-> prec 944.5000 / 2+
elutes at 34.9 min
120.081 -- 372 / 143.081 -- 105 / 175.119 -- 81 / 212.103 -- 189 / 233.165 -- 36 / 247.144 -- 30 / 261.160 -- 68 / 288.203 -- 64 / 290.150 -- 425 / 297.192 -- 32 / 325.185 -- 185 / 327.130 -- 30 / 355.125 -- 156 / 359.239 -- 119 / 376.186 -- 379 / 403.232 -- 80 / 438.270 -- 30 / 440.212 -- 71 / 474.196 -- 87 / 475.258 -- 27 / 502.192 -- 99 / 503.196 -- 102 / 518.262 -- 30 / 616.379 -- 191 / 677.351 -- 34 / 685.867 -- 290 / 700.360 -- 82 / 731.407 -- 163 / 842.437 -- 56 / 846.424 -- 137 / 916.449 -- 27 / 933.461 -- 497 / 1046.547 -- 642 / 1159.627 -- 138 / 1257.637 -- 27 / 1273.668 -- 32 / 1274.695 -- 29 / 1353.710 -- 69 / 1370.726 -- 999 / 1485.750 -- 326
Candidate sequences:
- [+43.0058]-VFLDPNILSDDGTVALR (99%)
Molecular formula: C83H134N22O28
Monoisotopic mass: 1886.9738 Da
Precursor mass error: +6.2 ppm
Intensity explained: 89%
Cleavages seen: 14 of 16
Protein match: Prolyl endopeptidase (PREP, P48147)
Protein positions: 112-128
Neutral mass: 1886.985 Da
Labelled peaks:
120.081 -- 372 immonium F / 143.081 -- 105 b1 / 175.119 -- 81 y1 / 212.103 -- 189 int PN / 233.165 -- 36 int FL-CO / 247.144 -- 30 unknown / 261.160 -- 68 int FL / 288.203 -- 64 y2 / 290.150 -- 425 b2 / 297.192 -- 32 unknown / 325.185 -- 185 int PNI / 327.130 -- 30 int DPN / 355.125 -- 156 unknown / 359.239 -- 119 y3 / 376.186 -- 379 int FLD / 403.232 -- 80 b3 / 438.270 -- 30 int PNIL / 440.212 -- 71 int LDPN / 474.196 -- 87 unknown / 475.258 -- 27 unknown / 502.192 -- 99 unknown / 503.196 -- 102 unknown / 518.262 -- 30 b4 / 616.379 -- 191 y6 / 677.351 -- 34 y13-NH3 2+ / 685.867 -- 290 y13 2+ / 700.360 -- 82 unknown / 731.407 -- 163 y7 / 842.437 -- 56 b7 / 846.424 -- 137 y8 / 916.449 -- 27 unknown / 933.461 -- 497 y9 / 1046.547 -- 642 y10 / 1159.627 -- 138 y11 / 1257.637 -- 27 unknown / 1273.668 -- 32 y12 / 1274.695 -- 29 unknown / 1353.710 -- 69 y13-NH3 / 1370.726 -- 999 y13 / 1485.750 -- 326 y14

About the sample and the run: The sample under study is from Homo sapiens. Experimental condition: run type: fraction series; strain: HEK293; material: cells; fraction: 02. Proteins were cut into peptides with trypsin. Ions fragmented via HCD.